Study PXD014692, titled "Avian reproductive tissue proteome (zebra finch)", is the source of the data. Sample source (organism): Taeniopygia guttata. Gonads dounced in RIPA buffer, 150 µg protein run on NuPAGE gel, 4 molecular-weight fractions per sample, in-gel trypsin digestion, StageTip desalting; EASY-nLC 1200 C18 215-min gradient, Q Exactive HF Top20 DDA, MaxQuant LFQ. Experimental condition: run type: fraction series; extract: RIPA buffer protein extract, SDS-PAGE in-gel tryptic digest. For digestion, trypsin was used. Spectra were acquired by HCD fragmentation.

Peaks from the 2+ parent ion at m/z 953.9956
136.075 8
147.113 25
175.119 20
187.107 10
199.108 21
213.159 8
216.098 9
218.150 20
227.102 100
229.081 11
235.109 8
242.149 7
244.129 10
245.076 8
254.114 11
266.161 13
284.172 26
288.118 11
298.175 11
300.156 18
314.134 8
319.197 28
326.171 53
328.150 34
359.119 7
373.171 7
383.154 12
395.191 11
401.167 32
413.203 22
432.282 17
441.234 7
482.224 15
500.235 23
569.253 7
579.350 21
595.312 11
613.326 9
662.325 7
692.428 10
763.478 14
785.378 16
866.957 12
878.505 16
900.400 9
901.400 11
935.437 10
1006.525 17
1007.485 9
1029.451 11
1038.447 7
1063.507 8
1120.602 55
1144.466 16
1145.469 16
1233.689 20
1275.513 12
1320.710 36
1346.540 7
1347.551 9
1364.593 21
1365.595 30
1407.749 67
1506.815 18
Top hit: SSPEVSSINQDALFLTAK, 99%
PTMs: none
Monoisotopic mass: 1905.9684 Da
Mass error: +4.3 ppm
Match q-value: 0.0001
Protein's organism: Taeniopygia guttata
Observed mass: 1905.977 Da
Order not shown by the fragments: P3-E4, N9-Q10
Matched peaks: y1 147.113, internal-VS 187.107, internal-PE-CO 199.108, y2 218.150, internal-PE 227.102, a3 244.129, b3-H2O 254.114, internal-DAL 300.156, internal-SPE 314.134, y3 319.197, internal-PEV 326.171, a4 373.171, b4-H2O 383.154, b4 401.167, internal-SPEV 413.203, y4 432.282, b5-H2O 482.224, b5 500.235, b6-H2O 569.253, y5 579.350, y6 692.428, y7 763.478, y16^2 866.957, y8 878.505, y10 1120.602, y11 1233.689, y12 1320.710, y13 1407.749, y14 1506.815